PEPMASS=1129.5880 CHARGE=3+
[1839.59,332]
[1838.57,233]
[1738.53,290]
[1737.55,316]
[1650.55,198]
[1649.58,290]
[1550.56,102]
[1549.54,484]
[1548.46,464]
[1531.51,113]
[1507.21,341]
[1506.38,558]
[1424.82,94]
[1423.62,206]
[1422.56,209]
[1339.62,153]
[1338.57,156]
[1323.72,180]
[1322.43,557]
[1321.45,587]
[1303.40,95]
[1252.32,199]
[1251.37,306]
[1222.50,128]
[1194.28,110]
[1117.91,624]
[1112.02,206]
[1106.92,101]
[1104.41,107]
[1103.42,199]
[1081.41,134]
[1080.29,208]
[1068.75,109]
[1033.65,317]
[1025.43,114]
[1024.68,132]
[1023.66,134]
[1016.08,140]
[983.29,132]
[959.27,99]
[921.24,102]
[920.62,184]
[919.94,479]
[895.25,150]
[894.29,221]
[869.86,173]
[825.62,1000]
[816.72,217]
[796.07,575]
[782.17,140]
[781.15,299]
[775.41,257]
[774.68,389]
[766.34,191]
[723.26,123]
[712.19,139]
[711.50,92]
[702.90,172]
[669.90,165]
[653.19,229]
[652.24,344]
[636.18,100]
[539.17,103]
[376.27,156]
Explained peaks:
* 539.17 = y2
* 781.15 = y4
* 894.29 = y5
* 1080.29 = y7
* 1194.28 = y8
* 1251.37 = y9
* 1338.57 = y10
* 1548.46 = y12
* 774.68 = y12++
* 1649.58 = y13
* 825.62 = y13++
* 983.29 = y15++
* 1033.65 = y16++
* 636.18 = b4
* 723.26 = b5
* 921.24 = b7
* 1222.50 = b10
* 1321.45 = b11
* 1422.56 = b12
* 1737.55 = b14
* 1838.57 = b15
* 919.94 = b15++
* 1068.75 = b18++
* 1506.38 = b26++
* 1531.51 = y12-NH3
* 1103.42 = b9-H2O
* 959.27 = b16-H2O++
* 1303.40 = b11-H2O or b23++
* 782.17 = y4 isotope
* 895.25 = y5 isotope
* 1081.41 = y7 isotope
* 1104.41 = b9-H2O isotope
* 1252.32 = y9 isotope
* 1322.43 = b11 isotope
* 1339.62 = y10 isotope
* 1423.62 = b12 isotope
* 1549.54 = y12 isotope
* 1650.55 = y13 isotope
* 1738.53 = b14 isotope
Match: [TMT6plex]-AYATSPTSITVTWETPLSGNGEIQNYK[TMT6plex] (high)
Mods: a TMT 6/10/11-plex tag on the N-terminus and a TMT 6/10/11-plex tag on K27
Molecular formula: C146[13C]8H238N34[15N]2O49
Calculated monoisotopic mass: 3385.7447 Da
Bond coverage: 16 of 26
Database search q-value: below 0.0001
Precursor neutral mass: 3385.742 Da
Residues whose order the peaks leave open: A1-T4, P6-T7, S8-T10, W13-E14, P16-L17, G21-E22, Q24-N25

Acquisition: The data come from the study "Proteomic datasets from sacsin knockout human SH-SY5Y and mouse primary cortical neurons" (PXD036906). Biological source: Mus musculus. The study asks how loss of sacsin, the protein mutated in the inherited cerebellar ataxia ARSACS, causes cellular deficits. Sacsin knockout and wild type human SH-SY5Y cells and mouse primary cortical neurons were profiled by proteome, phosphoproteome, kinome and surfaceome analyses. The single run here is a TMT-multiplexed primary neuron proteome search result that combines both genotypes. For digestion, trypsin was used. The data were collected using CID fragmentation. MS2 resolution: low (0.5 m/z tolerance).